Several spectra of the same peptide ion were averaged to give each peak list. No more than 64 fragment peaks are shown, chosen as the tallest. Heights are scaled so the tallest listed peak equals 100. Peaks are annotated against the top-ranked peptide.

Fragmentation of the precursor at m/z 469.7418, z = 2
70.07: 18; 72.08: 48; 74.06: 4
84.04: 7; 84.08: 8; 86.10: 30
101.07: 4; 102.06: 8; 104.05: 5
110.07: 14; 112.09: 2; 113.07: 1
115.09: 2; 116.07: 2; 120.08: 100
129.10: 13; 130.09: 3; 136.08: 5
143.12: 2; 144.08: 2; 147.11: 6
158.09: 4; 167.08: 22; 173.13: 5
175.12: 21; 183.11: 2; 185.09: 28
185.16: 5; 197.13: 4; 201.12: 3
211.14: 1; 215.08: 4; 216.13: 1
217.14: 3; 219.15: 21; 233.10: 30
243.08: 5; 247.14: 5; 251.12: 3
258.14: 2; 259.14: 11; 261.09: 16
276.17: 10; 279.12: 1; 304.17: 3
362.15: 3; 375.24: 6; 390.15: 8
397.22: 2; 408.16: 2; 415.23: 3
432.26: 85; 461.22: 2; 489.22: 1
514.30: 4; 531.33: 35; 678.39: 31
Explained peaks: y1 (175.12), y2 (276.17), y3 (375.24), y4 (432.26), y5 (531.33), y6 (678.39), b2 (261.09), b3 (408.16), y1-NH3 (158.09), y2-NH3 (259.14), y4-NH3 (415.23), y5-NH3 (514.30), b2-H2O (243.08), b3-H2O (390.15), b4-H2O (489.22), a1 (102.06), a2 (233.10), internal-VT-CO (173.13), internal-VT-H2O (183.11), internal-VT (201.12), internal-FV-CO (219.15), internal-FV (247.14), internal-MF-CO (251.12), internal-GVT (258.14), internal-MF (279.12), internal-FVG (304.17), immonium V (72.08), immonium T (74.06), immonium E-H2O (84.04), immonium M (104.05), immonium R-NH3 (112.09), immonium F (120.08)
Sequence: EMFVGVTR
ID confidence: 99%
Formula: C41H67N11O12S; Monoisotopic mass: 937.4691 Da; Backbone bonds with an ion: 6 of 7; Order not fixed by the main ion series: E1-M2

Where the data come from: The sample material stems from Escherichia coli. Ion dissociation was performed by HCD.